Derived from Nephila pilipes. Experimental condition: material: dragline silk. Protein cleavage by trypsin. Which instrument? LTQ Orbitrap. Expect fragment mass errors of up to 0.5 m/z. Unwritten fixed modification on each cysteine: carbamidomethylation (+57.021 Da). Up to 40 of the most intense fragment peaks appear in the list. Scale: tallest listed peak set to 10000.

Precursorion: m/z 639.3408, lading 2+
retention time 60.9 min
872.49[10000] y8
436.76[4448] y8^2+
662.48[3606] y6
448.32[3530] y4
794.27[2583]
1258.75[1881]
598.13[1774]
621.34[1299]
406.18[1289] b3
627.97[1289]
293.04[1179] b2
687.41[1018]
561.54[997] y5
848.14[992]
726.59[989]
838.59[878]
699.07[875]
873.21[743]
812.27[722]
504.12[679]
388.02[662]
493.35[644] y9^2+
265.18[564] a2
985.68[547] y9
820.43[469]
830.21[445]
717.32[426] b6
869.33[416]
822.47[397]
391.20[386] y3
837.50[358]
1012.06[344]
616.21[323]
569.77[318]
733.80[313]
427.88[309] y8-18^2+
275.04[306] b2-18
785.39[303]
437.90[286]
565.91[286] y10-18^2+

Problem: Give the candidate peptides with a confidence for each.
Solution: EYLPITLGSER 99%